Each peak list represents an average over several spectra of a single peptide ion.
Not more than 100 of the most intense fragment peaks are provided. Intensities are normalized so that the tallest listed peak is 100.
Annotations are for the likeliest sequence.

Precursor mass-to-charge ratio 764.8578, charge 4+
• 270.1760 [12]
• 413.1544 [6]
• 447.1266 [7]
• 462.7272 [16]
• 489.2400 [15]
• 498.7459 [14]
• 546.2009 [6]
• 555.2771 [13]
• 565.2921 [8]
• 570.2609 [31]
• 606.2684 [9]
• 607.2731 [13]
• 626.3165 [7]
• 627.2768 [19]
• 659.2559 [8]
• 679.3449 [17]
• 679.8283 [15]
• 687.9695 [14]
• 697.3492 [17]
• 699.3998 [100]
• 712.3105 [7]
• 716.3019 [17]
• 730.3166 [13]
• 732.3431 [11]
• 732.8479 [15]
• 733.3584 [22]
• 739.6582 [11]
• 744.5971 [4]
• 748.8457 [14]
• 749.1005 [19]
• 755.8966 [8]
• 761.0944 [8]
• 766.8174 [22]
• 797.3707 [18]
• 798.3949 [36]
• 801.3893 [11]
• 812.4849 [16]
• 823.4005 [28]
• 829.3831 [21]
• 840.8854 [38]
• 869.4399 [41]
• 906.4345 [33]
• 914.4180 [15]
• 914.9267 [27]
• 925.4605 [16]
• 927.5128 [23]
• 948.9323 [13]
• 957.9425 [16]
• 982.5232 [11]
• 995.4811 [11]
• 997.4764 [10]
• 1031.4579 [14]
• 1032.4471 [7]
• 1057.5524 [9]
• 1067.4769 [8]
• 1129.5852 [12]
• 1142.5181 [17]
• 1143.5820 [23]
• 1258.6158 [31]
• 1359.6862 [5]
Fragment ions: y5 at 555.2771, y6 at 626.3165, y7 at 697.3492, y8 at 798.3949, y9 at 869.4399, y10 at 982.5232, y11 at 1129.5852, y11^2 at 565.2921, y14^2 at 732.8479, y15^2 at 797.3707, y16^2 at 840.8854, y17^2 at 914.4180, y18^2 at 957.9425, y19^2 at 1031.4579, y19^3 at 687.9695, b5 at 570.2609, b6 at 627.2768, b8 at 823.4005, b9^2 at 462.7272, b10 at 995.4811, b11 at 1142.5181, y7-H2O at 679.3449, y18-H2O^2 at 948.9323, b9-H2O at 906.4345, b10-H2O^2 at 489.2400, b12-H2O^2 at 606.2684, precursor-CH4SO^4 at 748.8457, y14^2 iso1 at 733.3584, precursor-CH4SO^4 iso1 at 749.1005, y17^2 iso1 at 914.9267
Interpretation: FEGHVGPVTAM[+15.9949]SFSEN[+0.9840]GYFLATAAHDGVK
Probability correct: 99%
Mods: oxidation on M11 and deamidation on N16
Elemental formula: C137H198N34O44S
Monoisotopic mass: 3055.4022 Da
Share of listed intensity explained: 55%

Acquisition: Sample species: Zea mays. The fragmentation method was CID.